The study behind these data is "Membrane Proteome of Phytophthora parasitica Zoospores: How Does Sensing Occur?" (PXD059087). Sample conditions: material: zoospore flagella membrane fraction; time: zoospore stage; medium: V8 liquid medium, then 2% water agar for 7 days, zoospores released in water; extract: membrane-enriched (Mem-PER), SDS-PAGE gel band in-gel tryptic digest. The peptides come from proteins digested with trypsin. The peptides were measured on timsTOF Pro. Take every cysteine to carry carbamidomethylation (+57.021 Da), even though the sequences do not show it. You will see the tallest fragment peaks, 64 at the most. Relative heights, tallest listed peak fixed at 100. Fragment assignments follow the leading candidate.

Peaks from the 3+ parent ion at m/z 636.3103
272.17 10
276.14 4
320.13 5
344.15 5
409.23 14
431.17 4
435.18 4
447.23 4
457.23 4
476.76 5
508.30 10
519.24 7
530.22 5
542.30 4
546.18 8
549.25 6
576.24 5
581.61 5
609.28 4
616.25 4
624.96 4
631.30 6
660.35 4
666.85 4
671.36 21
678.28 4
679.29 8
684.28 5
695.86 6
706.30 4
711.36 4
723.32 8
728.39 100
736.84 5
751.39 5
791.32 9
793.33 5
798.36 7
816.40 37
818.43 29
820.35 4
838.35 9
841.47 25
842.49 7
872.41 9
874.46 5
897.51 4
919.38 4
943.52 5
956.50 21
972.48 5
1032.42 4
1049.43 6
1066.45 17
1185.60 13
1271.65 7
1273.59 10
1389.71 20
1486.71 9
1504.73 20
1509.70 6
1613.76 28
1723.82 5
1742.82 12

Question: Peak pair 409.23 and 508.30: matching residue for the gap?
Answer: The gap is 99.07, which matches valine (V), residue mass 99.07.

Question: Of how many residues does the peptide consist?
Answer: 16 residues in total.

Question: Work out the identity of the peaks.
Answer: y2+ +PR at 272.17, y3+ +H at 409.23, y4+ +V at 508.30, y5+ +Y at 671.36, y6+ +G at 728.39, y7+ +L at 841.47, y8+ +D at 956.50, y14++ at 816.40, b2+ +FQ at 276.14, b5+ +QDG at 576.24, b6+ +F at 723.32, b7+ +D at 838.35, b9+ +LD at 1066.45, y6-NH3+ at 711.36, y13-NH3+ at 1486.71, y14-H2O+ at 1613.76, y15-NH3+ at 1742.82, b6-NH3+ at 706.30, b9-NH3+ at 1049.43, int DLD at 344.15, int DLDL at 457.23

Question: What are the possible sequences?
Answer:
1. FQQDGFDLDLGYVHPR, 99%

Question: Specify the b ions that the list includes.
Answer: b2, b5, b6, b7 and b9.

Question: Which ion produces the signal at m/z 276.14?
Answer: Ion: b2+. m/z: 276.14. Corresponds to the first 2 residues (FQ), charge 1+.

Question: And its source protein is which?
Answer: Phosphatidylinositol-3,4,5-trisphosphate 3-phosphatase (L914_18771, W2FW85), residues 26 to 41 (shared; other genes: 1).

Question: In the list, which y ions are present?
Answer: y2, y3, y4, y5, y6, y7, y8 and y14.